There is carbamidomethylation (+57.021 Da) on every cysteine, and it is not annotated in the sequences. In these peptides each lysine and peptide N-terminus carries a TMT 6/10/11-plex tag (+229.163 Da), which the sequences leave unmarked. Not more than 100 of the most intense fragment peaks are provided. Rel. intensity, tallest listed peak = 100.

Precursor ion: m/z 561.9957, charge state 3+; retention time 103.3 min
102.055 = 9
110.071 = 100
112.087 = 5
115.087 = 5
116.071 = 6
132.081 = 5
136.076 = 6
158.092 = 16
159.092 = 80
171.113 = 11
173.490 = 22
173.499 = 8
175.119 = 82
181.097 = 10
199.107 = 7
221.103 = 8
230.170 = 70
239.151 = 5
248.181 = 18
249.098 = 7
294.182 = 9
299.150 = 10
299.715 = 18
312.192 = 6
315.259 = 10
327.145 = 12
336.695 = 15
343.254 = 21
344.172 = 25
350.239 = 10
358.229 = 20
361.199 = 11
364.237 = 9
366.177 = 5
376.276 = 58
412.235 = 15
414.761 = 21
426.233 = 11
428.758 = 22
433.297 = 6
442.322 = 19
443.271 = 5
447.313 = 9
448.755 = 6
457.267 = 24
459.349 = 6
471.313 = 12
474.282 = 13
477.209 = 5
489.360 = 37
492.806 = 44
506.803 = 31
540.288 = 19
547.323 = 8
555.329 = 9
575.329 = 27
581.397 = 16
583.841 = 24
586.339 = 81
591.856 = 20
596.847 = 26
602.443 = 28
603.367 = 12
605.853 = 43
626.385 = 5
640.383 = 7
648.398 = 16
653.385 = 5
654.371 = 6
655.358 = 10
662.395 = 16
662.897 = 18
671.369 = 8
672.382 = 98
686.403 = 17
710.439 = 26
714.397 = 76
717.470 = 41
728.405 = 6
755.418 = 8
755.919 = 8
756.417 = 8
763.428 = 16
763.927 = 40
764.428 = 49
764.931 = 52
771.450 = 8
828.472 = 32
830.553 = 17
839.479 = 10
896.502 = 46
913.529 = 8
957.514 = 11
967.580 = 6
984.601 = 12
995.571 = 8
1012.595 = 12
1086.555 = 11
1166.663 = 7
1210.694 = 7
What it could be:
1. IVREEGVPTLWR | almost certain
Calculated mass: 1682.9671 Da
Precursor error: -1.1 ppm
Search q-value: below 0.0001
Peak labels: 102.055 [imm(E)], 112.087 [imm(R-NH3)], 158.092 [y1-NH3], 159.092 [imm(W)], 171.113 [int PT-CO], 175.119 [y1], 181.097 [int PT-H2O], 199.107 [int PT], 230.170 [cleaved tag], 294.182 [int PTL-H2O], 299.715 [b3++], 312.192 [int PTL], 315.259 [a1], 336.695 [y5++], 343.254 [b1], 344.172 [y2-NH3], 361.199 [y2], 364.237 [b4++], 428.758 [b5++], 442.322 [b2], 448.755 [b6-NH3++], 457.267 [b6++], 474.282 [y3], 506.803 [b7++], 555.329 [b8++], 575.329 [y4], 581.397 [b3-NH3], 596.847 [b9-H2O++], 605.853 [b9++], 653.385 [b10-H2O++], 654.371 [y5-H2O], 655.358 [y5-NH3], 662.395 [b10++], 662.897 [b10++ M+1], 671.369 [y11++], 672.382 [y5], 710.439 [b4-NH3], 771.450 [y6], 828.472 [y7], 839.479 [b5-NH3], 896.502 [b6-NH3], 913.529 [b6], 957.514 [y8], 984.601 [a7], 995.571 [b7-NH3], 1012.595 [b7], 1086.555 [y9], 1210.694 [b9]
Further peaks fit a co-eluting peptide: QLDQHLDLLK, 3+, precursor 561.01. Ions: 376.276 [y1], 471.313 [b2], 489.360 [y2], 586.339 [b3], 602.443 [y3], 714.397 [b4], 717.470 [y4], 830.553 [y5]

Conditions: Sample organism: Sus scrofa domesticus. Experimental condition: strain: Large White; material: myocardial tissue. Proteolytic enzyme: trypsin. Acquired on Orbitrap Fusion with HCD.